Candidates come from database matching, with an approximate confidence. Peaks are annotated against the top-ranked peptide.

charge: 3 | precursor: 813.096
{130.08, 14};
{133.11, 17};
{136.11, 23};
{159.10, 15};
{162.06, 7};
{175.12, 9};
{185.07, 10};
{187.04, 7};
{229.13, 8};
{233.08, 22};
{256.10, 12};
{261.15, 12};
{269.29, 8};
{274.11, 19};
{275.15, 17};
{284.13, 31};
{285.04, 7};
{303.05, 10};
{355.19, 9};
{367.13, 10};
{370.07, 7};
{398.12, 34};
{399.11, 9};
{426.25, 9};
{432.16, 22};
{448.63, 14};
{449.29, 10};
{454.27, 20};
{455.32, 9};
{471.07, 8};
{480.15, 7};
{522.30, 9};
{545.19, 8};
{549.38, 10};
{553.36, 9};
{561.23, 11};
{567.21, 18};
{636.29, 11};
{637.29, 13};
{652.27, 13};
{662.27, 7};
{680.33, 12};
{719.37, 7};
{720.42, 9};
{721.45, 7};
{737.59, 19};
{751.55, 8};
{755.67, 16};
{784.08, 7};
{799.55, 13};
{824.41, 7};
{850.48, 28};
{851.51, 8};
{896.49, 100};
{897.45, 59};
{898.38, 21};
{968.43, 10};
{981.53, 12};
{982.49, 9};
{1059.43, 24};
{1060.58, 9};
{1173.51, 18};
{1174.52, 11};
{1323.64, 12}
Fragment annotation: 175.12 = y1 | 636.29 = y5 | 799.55 = y6 | 896.49 = y7 | 1059.43 = y8 | 1173.51 = y9 | 185.07 = b2 | 355.19 = b4 | 454.27 = b5 | 567.21 = b6 | 284.13 = b6^2+ | 737.59 = b8 | 850.48 = b9 | 981.53 = b10 | 229.13 = y2-NH3 | 549.38 = b6-H2O | 662.27 = b7-H2O | 719.37 = b8-H2O | 426.25 = a5 or b9^2+ | 680.33 = b7 or y10^2+ | 136.11 = Y immonium | 159.10 = W immonium | 851.51 = b9 isotope | 897.45 = y7 isotope | 982.49 = b10 isotope | 1060.58 = y8 isotope | 1174.52 = y9 isotope
Best hit: SPIGVLLGIMPWNYPYYQVAR
Estimated confidence: very strong
Close rivals: -
PTMs: none; Monoisotopic mass: 2436.2664 Da; Bonds covered: 13 of 20; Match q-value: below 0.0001; Order taken from the database: S1-P2, I3-G4, L7-G8, P11-W12, Y17-A20

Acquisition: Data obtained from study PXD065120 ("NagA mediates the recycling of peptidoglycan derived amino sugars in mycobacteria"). The analysed material came from Mycolicibacterium smegmatis. Sample conditions: material: whole cells; medium: Middlebrook 7H9; time: mid-exponential phase (OD600 0.8); genotype: nagA deletion mutant. Enzyme: trypsin. MS instrument: Orbitrap Fusion. Fragment m/z values are accurate only to about 0.5.